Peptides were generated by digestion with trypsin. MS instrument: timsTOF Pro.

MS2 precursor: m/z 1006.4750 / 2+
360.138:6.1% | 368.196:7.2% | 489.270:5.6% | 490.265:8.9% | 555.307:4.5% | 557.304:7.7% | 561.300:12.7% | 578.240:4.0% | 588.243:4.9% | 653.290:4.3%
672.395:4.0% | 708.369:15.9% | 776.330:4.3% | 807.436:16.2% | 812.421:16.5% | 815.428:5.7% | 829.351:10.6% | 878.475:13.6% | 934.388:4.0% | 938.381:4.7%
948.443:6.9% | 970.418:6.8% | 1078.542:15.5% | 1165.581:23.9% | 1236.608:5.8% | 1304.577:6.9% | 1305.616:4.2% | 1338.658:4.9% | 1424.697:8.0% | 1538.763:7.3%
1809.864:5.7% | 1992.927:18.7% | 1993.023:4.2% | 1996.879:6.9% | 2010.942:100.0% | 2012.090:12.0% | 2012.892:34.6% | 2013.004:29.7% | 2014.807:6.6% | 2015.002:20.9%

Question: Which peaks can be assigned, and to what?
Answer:
490.27,y4
561.30,y5 +A
708.37,y6 +F
807.44,y7 +V
878.48,y8 +A
1078.54,y10 +AE
1165.58,y11 +S
1236.61,y12 +A
1424.70,y14 +ST
360.14,b3 +ANC(pam)
588.24,b5 +ID
776.33,b7 +ST
934.39,b9 +AS
1304.58,b13
1809.86,y17-NH3
829.35,b8-H2O

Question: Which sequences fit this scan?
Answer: ANC(pam)IDSTASAEAVFASEVR
Assignment confidence: 0.99
Lower-ranked matches: none

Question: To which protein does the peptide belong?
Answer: RNA 2'-O-methyltransferase FBLL1 (FBLL1, A6NHQ2), residues 278 to 296.